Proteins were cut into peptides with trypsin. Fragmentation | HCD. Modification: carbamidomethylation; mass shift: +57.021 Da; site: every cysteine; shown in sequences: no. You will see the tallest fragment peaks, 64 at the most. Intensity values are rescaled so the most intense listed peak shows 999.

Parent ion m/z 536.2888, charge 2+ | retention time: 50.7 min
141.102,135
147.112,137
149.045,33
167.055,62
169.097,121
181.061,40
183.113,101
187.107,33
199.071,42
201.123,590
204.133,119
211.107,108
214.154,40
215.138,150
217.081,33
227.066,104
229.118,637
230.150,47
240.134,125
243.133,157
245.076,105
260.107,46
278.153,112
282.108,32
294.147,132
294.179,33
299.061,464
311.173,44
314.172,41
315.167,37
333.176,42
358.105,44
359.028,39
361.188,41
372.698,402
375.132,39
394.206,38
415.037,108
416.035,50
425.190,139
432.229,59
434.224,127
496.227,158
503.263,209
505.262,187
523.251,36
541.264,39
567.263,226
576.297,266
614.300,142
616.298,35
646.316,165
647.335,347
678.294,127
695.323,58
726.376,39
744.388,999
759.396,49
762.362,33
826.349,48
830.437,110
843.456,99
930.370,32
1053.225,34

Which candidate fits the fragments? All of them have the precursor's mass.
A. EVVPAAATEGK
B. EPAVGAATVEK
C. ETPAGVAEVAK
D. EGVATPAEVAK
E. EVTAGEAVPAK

Option A. Count the b and y ions that match: 11 for A, 1 for B, 1 for C, 1 for D and 3 for E.

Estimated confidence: 99%
Peaks accounted for:
- 141.102: internal PA-CO
- 147.112: y1
- 169.097: internal PA
- 187.107: y2-NH3
- 201.123: a2
- 204.133: y2
- 211.107: b2-H2O
- 229.118: b2
- 240.134: internal PAA
- 311.173: internal PAAA
- 315.167: y3-H2O
- 333.176: y3
- 372.698: y8²⁺
- 434.224: y4
- 505.262: y5
- 541.264: internal PAAATE
- 576.297: y6
- 647.335: y7
- 726.376: y8-H2O
- 744.388: y8
- 843.456: y9
Looks chimeric with: EDMQAAMM(+15.99)K, charge 2, m/z 535.72; its peaks: b2 245.076, y2 294.147, y3 425.190, y4 496.227, y5 567.263, y6 695.323